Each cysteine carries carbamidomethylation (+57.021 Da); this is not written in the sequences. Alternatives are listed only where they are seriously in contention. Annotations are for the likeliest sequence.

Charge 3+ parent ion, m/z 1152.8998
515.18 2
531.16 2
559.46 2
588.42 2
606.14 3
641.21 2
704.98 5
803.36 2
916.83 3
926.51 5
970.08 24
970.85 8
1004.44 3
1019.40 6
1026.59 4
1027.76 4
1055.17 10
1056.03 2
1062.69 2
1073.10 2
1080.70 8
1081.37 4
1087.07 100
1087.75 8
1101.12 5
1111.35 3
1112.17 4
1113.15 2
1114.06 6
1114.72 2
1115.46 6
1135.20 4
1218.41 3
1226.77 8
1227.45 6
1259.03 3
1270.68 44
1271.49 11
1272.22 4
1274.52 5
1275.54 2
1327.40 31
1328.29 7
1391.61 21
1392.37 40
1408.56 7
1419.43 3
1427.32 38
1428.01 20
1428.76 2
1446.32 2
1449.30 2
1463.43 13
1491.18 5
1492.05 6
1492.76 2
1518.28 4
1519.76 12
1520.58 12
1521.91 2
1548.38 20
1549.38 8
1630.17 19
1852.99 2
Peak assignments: 515.18 -> b6-H2O, 704.98 -> y11 2+, 926.51 -> y15 2+, 970.08 -> y16 2+, 1004.44 -> b11, 1019.40 -> y17 2+, 1055.17 -> y18 2+, 1087.07 -> y30 3+, 1114.72 -> y9, 1226.77 -> y21 2+, 1270.68 -> y22 2+, 1274.52 -> y10, 1275.54 -> y10 13C, 1327.40 -> y23 2+, 1392.37 -> b27 2+, 1408.56 -> y11, 1427.32 -> y25 2+, 1491.18 -> y27 2+, 1519.76 -> y28 2+, 1548.38 -> y29 2+
Candidate peptides:
1. VVYGGGAAEISCALAVSQEADK(+6.02)CPTLEQYAMR(+6.02), confident
Monoisotopic mass: 3455.6562 Da
Share of listed intensity explained: 60%
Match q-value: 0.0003
Protein: T-complex protein 1 subunit epsilon (Cct5, P80316)
Location: 418-449
Protein's organism: Mus musculus
Order taken from the database: G6-A7, A8-E9, C12-L14, Q18-D21, P24-E27, Q28-R32

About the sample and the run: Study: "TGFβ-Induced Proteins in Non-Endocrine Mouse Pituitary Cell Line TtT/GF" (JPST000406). The biological source of the sample is Mus musculus. Experimental condition: strain: TtT/GF; material: cultured cells; silac mix: vehicle (light) and SB431542 TGFβ receptor I inhibitor (heavy); fraction: fraction 3. Proteolysis was carried out with trypsin. Data were collected on LTQ Orbitrap. The fragment scans are low resolution (about ±0.5 m/z).